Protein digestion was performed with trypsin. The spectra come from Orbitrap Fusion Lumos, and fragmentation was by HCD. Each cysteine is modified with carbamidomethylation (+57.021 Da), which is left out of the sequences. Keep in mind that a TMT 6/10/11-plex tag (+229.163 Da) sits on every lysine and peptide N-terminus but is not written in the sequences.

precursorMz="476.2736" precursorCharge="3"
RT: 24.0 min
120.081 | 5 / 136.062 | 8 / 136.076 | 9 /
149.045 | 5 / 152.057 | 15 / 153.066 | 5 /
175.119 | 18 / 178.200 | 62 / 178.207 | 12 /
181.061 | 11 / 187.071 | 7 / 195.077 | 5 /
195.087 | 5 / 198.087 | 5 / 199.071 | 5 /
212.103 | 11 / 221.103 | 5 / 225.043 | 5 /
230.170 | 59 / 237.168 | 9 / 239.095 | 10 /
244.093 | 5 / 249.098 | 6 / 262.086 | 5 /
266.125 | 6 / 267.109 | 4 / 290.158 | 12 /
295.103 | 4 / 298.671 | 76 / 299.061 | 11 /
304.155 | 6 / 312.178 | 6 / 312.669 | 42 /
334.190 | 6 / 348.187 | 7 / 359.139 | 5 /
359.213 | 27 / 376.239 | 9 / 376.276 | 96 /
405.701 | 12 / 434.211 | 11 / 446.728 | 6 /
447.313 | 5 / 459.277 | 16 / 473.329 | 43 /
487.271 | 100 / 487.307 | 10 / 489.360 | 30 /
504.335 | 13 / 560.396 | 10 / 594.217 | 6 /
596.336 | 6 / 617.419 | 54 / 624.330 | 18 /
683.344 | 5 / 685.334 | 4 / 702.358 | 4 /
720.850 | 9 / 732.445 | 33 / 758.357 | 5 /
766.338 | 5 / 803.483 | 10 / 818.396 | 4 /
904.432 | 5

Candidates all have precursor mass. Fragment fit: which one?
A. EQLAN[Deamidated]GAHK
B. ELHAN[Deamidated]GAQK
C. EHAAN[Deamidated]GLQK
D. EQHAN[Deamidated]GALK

D, which is EQHAN[Deamidated]GALK. Ion types: b and y; matched: 3 for A, 3 for B, 5 for C and 13 for D.

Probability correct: 0.99
Labelled peaks: 376.276 y1+ | 489.360 y2+ | 560.396 y3+ | 617.419 y4+ | 732.445 y5+ | 803.483 y6+ | 359.213 b1+ | 487.271 b2+ | 624.330 b3+ | 312.669 b3++ | 348.187 b4++ | 405.701 b5++ | 434.211 b6++ | 304.155 b3-NH3++ | 459.277 a2+ | 596.336 a3+ | 187.071 internal-AN[Deamidated] | 244.093 internal-AN[Deamidated]G | 266.125 internal-QH | 230.170 tag ion